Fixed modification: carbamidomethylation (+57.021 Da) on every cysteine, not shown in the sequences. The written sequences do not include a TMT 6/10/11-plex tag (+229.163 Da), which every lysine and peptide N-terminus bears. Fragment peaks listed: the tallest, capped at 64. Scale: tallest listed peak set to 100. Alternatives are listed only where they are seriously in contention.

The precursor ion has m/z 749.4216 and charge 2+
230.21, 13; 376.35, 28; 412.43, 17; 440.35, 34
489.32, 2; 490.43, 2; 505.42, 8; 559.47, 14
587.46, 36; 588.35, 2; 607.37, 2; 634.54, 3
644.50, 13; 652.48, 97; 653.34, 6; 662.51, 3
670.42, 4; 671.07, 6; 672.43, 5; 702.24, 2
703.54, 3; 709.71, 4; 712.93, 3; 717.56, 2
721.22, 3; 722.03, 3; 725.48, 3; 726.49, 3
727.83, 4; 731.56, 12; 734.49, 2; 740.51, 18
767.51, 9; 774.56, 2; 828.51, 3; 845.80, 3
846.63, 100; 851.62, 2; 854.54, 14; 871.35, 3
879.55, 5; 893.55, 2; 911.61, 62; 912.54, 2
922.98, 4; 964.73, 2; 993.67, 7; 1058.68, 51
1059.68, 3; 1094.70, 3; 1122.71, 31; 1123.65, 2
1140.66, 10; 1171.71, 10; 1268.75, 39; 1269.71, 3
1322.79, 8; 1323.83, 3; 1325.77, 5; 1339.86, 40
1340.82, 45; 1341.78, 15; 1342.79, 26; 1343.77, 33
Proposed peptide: PLFGSDFEK - 99%
Modified residues: only the fixed ones
Mass error: +0.4 ppm
Matched intensity: 65%
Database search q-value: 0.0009
Protein match: Interferon regulatory factor 2-binding protein 1 (IRF2BP1, Q8IU81)
Location: 190-198
Protein's organism: Homo sapiens
Stretches of unproven order: none
Explained peaks:
- 376.35: y1
- 412.43: a2
- 440.35: b2
- 505.42: y2
- 559.47: a3
- 587.46: b3
- 588.35: b3 13C
- 634.54: y3-H2O
- 644.50: b4
- 652.48: y3
- 653.34: y3 13C
- 703.54: a5
- 731.56: b5
- 740.51: precursor-H2O 2+
- 767.51: y4
- 828.51: b6-H2O
- 846.63: b6
- 854.54: y5
- 893.55: y6-H2O
- 911.61: y6
- 912.54: y6 13C
- 993.67: b7
- 1058.68: y7
- 1059.68: y7 13C
- 1094.70: a8
- 1122.71: b8
- 1123.65: b8 13C
- 1171.71: y8

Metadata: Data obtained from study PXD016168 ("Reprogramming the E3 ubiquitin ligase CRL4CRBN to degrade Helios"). In terms of species, the sample is from Homo sapiens. The sample: run type: fraction series; strain: Jurkat; material: cells; health: T-cell acute lymphoblastic leukemia cell line; time: 4 hours; tmt channels: vehicle (DMSO) x3, ALV1 1 µM, ALV2 1 µM; fraction: 21. Enzyme: trypsin. MS instrument: Orbitrap Fusion Lumos | fragmentation: CID. Fragments were measured at unit resolution, so match them within 0.5 m/z.